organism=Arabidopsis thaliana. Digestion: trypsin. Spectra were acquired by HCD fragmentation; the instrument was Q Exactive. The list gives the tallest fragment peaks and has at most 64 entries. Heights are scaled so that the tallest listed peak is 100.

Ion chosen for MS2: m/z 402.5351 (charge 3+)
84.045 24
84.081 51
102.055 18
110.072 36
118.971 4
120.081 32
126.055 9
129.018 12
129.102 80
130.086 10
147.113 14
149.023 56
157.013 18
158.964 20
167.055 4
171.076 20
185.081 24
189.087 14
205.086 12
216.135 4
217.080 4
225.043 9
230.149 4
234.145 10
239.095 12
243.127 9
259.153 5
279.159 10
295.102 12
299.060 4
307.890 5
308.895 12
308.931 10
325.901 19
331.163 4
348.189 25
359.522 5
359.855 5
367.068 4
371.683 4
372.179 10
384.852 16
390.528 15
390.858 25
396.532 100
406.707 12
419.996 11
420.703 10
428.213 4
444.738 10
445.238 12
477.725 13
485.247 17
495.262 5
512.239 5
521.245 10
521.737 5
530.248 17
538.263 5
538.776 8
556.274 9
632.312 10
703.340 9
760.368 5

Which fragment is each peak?
* 147.11 = y1+
* 234.15 = y2+
* 348.19 = y3+
* 485.25 = y4+
* 243.13 = y4++
* 632.31 = y5+
* 760.37 = y6+
* 444.74 = y7++
* 495.26 = y8++
* 538.78 = y9++
* 359.52 = y9+++
* 217.08 = b2+
* 530.25 = b9++
* 129.10 = y1-H2O+
* 130.09 = y1-NH3+
* 216.14 = y2-H2O+
* 331.16 = y3-NH3+
* 371.68 = y6-H2O++
* 372.18 = y6-NH3++
* 428.21 = b4-H2O+
* 556.27 = b5-H2O+
* 703.34 = b6-H2O+
* 420.70 = b7-H2O++
* 477.73 = b8-H2O++
* 521.25 = b9-H2O++
* 521.74 = b9-NH3++
* 102.06 = a1+
* 189.09 = a2+
* 396.53 = precursor-H2O+++
* 230.15 = TK internal
* 445.24 = STKQ internal
* 84.05 = immonium E-H2O
* 84.08 = immonium K-NH3
* 110.07 = immonium H
* 120.08 = immonium F
* 359.86 = y9+++ iso1

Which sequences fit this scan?
ESTKQFHNSK, probability 99%